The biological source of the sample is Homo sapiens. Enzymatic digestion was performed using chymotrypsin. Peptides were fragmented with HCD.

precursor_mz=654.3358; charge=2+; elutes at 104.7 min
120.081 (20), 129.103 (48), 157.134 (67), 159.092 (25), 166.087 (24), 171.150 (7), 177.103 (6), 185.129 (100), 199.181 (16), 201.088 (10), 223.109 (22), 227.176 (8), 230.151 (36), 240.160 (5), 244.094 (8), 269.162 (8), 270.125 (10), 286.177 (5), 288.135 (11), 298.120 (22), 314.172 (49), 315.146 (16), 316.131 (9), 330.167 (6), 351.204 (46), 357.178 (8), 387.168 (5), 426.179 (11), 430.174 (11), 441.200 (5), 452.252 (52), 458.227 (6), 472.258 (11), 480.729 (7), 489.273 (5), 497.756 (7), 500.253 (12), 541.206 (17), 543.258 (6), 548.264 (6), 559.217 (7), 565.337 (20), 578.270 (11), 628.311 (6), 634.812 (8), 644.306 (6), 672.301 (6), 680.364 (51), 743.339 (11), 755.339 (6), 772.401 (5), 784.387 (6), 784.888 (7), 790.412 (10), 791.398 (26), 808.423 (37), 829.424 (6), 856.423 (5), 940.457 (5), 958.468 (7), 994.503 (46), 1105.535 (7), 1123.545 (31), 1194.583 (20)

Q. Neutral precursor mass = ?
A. Evaluating 2 × (m/z − 1.00728) gives 1306.657 Da.

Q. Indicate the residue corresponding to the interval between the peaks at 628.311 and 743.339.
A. The difference is 115.028, which corresponds to asparagine (N) with deamidation, residue mass 115.027.

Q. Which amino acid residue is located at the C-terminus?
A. F, that is, phenylalanine.

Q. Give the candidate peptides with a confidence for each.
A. LAEWQN(deam)ITKGF (confidence 99%)

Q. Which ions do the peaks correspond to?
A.
  166.09 y(1)
  223.11 y(2)
  351.20 y(3)
  452.25 y(4)
  565.34 y(5)
  680.36 y(6)
  808.42 y(7)
  994.50 y(8)
  497.76 y(8)^2+
  1123.55 y(9)
  1194.58 y(10)
  185.13 b(2)
  314.17 b(3)
  500.25 b(4)
  628.31 b(5)
  743.34 b(6)
  856.42 b(7)
  790.41 y(7)-18
  791.40 y(7)-17
  1105.54 y(9)-18
  157.13 a(2)
  286.18 a(3)
  472.26 a(4)
  201.09 AE internal
  230.15 TK internal
  244.09 QN(deam) internal
  288.14 EW-28 internal
  298.12 EW-18 internal
  315.15 WQ internal
  316.13 EW internal
  330.17 N(deam)IT internal
  357.18 QN(deam)I internal
  387.17 AEW internal
  430.17 WQN(deam) internal
  458.23 QN(deam)IT internal
  543.26 WQN(deam)I internal
  559.22 EWQN(deam) internal
  120.08 imm. F
  159.09 imm. W